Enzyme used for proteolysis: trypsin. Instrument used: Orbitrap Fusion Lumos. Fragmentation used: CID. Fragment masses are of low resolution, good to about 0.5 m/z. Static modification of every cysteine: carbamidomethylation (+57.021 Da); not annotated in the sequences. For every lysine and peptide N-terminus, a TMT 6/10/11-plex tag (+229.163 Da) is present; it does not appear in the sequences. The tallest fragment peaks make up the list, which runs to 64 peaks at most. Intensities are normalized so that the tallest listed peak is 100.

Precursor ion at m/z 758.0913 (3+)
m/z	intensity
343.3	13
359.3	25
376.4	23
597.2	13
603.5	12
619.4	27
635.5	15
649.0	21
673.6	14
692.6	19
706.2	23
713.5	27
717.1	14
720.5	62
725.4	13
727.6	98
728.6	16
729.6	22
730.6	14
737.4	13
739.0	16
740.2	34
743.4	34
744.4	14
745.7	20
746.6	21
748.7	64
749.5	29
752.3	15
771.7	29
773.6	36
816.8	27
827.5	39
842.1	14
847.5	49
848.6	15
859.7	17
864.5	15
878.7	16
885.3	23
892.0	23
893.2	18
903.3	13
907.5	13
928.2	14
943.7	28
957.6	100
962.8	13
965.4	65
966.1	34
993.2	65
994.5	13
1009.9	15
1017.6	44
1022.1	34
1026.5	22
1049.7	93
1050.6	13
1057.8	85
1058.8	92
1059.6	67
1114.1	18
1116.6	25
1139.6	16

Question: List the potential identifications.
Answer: LFEEVLGVICRPAAEALR
Estimated confidence: confident

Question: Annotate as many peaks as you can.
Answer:
y3: 359.3
y7: 727.6
y13^2: 713.5
y15^2: 827.5
y16^2: 892.0
y17^2: 965.4
b1: 343.3
b3: 619.4
b5: 847.5
b7: 1017.6
b8: 1116.6
b11^2: 773.6
b14^2: 893.2
b15^2: 957.6
b16^2: 993.2
b17^2: 1049.7
y9-NH3: 1026.5
precursor-H2O^3: 752.3
y7 iso1: 728.6
b5 iso1: 848.6

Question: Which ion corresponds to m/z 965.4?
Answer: Assignment for m/z 965.4: y17^2, i.e. the last 17 residues (FEEVLGVICRPAAEALR), charge 2+.

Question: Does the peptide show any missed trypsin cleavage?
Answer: The peptide contains none.

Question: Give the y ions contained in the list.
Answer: y3, y7, y13, y15, y16 and y17.